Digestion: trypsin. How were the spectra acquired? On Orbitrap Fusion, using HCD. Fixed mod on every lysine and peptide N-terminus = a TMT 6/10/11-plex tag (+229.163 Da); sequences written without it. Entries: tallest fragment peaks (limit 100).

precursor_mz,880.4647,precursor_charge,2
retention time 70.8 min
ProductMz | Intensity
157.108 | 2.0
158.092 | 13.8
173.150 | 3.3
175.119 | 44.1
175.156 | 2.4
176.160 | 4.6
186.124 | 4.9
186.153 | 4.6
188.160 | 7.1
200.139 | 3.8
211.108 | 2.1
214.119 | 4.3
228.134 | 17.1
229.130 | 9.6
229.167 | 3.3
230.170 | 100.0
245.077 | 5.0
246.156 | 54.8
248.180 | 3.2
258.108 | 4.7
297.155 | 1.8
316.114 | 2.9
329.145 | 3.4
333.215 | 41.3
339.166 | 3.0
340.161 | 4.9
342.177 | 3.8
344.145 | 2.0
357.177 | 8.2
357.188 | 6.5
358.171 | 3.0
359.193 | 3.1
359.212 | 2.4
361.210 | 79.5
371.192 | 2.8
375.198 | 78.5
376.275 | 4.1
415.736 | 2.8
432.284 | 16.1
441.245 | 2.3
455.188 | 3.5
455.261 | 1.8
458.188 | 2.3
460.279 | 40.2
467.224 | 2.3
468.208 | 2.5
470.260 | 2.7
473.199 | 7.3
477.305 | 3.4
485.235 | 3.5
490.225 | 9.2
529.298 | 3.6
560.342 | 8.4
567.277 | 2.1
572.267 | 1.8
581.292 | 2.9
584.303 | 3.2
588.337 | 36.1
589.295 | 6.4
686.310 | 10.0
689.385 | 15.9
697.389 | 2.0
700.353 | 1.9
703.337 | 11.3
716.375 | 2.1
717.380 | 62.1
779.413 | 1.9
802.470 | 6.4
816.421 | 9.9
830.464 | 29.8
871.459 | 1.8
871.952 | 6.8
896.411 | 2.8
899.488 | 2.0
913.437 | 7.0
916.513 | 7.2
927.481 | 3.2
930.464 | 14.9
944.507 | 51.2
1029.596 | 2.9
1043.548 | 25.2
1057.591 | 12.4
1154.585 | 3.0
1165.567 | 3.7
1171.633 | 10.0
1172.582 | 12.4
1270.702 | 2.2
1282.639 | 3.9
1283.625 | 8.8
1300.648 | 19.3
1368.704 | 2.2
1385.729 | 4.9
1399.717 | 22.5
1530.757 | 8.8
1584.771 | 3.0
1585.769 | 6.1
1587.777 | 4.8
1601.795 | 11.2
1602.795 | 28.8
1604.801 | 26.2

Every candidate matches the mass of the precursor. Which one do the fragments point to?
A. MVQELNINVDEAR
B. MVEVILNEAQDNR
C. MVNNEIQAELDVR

Answer: A

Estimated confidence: secure
Labelled peaks: y1 +R = 175.119, y2 +A = 246.156, y3 +E = 375.198, y4 +D = 490.225, y5 +V = 589.295, y6 +N = 703.337, y7 +I = 816.421, y8 +N = 930.464, y9 +L = 1043.548, y10 +E = 1172.582, y11 +Q = 1300.648, y12 +V = 1399.717, b1 +M = 361.210, b2 +V = 460.279, b3 +Q = 588.337, b4 +E = 717.380, b5 +L = 830.464, b6 +N = 944.507, b7 +I = 1057.591, b8 +N = 1171.633, b9 +V = 1270.702, b10 +D = 1385.729, y1-18 = 157.108, y1-17 = 158.092, y2-17 = 229.130, y3-18 = 357.188, y3-17 = 358.171, y4-17 = 473.199, y5-17 = 572.267, y6-17 = 686.310, y8-17 = 913.437, y11-18 = 1282.639, y11-17 = 1283.625, b6-17 = 927.481, b10-17 = 1368.704, a1 = 333.215, a2 = 432.284, a3 = 560.342, a4 = 689.385, a5 = 802.470, a6 = 916.513, a7 = 1029.596, p-18^2 = 871.459, p-17^2 = 871.952, int(NV-28) = 186.124, int(VQ-28) = 200.139, int(NV) = 214.119, int(VQ) = 228.134, int(DE) = 245.077, int(QE) = 258.108, int(DEA) = 316.114, int(NVD) = 329.145, int(VQE-18) = 339.166, int(NIN) = 342.177, int(VDE) = 344.145, int(VQE) = 357.177, int(QEL) = 371.192, int(NINV) = 441.245, int(LNIN) = 455.261, int(NVDE) = 458.188, int(VQEL) = 470.260, int(QELN) = 485.235, tag ion = 230.170